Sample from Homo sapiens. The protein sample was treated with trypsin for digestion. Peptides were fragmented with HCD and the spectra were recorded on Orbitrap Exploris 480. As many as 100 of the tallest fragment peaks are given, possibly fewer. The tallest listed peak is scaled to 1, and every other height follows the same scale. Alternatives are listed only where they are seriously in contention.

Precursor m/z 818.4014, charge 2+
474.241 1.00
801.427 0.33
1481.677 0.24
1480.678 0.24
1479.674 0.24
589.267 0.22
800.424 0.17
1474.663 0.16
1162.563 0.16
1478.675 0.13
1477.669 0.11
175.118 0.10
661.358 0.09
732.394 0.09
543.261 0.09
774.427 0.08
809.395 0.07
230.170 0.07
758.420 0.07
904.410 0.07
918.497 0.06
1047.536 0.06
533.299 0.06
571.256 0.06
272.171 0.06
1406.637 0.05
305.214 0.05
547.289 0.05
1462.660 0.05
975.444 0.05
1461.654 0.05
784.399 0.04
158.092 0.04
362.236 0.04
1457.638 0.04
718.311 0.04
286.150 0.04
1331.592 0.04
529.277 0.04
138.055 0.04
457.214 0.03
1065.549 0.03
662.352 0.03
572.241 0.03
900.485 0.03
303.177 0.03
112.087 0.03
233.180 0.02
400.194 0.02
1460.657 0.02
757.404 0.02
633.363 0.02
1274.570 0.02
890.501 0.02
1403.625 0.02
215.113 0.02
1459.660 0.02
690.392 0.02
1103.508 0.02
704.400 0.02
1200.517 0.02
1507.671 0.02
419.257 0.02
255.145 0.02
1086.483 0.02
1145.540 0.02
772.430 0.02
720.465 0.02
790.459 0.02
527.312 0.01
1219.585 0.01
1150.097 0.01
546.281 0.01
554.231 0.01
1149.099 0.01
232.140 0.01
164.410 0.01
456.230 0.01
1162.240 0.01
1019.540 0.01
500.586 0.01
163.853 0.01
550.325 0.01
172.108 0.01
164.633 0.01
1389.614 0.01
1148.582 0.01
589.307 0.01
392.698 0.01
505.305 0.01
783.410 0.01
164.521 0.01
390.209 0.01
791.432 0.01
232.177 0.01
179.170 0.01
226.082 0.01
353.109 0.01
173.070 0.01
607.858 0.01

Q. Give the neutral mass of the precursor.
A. 1634.788 Da, from (m/z − 1.00728) × 2.

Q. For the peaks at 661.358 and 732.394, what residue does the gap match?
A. Taking the difference yields 71.036, in agreement with alanine (A), residue mass 71.037.

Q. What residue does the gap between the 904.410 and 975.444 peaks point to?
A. Gap 71.034: alanine (A), residue mass 71.037.

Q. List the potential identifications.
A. (tmtpro)-GPAMAWEGEPMR, 0.90 or (tmtpro)-GPAMAWEGEMPR, 0.05
Two adjacent residues could be the other way round.

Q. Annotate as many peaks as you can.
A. 112.087: imm(R-NH3), 158.092: y1-NH3, 175.118: y1, 305.214: whole tag, 362.236: b1, 571.256: y5-H2O, 572.241: y5-NH3, 589.267: y5, 661.358: b4, 718.311: y6, 732.394: b5, 809.395: precursor-H2O(2+), 900.485: b6-H2O, 904.410: y7, 918.497: b6, 975.444: y8, 1047.536: b7, 1274.570: y11, 1461.654: b11, 1462.660: b11+i

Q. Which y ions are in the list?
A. y1, y5, y6, y7, y8 and y11.

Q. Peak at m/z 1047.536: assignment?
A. The ion b7 accounts for m/z 1047.536: the first 7 residues (GPAMAWE), charge 1+.

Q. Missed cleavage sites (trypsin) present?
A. Zero.

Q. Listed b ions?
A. b1, b4, b5, b6, b7 and b11.